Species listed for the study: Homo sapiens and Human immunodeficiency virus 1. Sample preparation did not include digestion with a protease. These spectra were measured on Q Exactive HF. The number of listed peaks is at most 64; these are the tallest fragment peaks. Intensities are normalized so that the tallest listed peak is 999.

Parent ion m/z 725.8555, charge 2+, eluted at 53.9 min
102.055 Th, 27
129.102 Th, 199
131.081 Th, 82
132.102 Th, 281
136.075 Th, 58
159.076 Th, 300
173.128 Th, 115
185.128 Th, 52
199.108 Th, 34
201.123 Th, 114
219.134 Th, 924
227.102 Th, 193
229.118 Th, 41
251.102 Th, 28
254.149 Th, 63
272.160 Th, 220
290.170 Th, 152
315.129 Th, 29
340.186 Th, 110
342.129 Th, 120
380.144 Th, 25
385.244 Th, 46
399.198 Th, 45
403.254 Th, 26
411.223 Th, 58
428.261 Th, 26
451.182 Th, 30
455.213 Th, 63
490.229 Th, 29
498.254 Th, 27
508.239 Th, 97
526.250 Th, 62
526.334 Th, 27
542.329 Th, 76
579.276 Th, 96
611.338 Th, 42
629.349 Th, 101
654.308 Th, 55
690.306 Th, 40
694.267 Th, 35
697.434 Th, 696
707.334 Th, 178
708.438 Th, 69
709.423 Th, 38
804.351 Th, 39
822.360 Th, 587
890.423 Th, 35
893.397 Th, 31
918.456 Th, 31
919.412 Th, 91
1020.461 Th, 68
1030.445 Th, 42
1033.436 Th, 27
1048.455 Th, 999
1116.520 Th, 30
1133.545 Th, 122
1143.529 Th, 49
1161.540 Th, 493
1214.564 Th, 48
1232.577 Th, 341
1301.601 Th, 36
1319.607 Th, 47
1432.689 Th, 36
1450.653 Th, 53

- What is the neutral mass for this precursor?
  Neutral mass = 2 × (m/z − 1.00728) = 1449.696 Da.

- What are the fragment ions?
  y1 +L (132.102) | y2 +S (219.134) | y3 +A (290.170) | y4 +I (403.254) | y6 +PE (629.349) | b4 (508.239) | b5 +A (579.276) | b6 +Q (707.334) | b7 +D (822.360) | b8 +P (919.412) | b9 +E (1048.455) | b10 +I (1161.540) | b11 +A (1232.577) | b12 +S (1319.607) | y2-H2O (201.123) | y3-H2O (272.160) | y4-H2O (385.244) | y6-H2O (611.338) | b2-NH3 (199.108) | b4-H2O (490.229) | b6-NH3 (690.306) | b7-H2O (804.351) | b9-H2O (1030.445) | b10-H2O (1143.529) | b11-H2O (1214.564) | b12-H2O (1301.601) | a9 (1020.461) | a10 (1133.545) | int. AS-CO (131.081) | int. AS (159.076) | int. IA (185.128) | int. PE (227.102) | int. SY (251.102) | int. AQD (315.129) | int. PEI (340.186) | int. DPE (342.129) | int. SYE (380.144) | int. PEIA (411.223) | int. SYEA (451.182) | int. DPEI (455.213) | int. PEIAS (498.254) | imm(E) (102.055) | imm(Y) (136.075)

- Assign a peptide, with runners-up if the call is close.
  KSYEAQDPEIASL
Reliability: very strong, 99%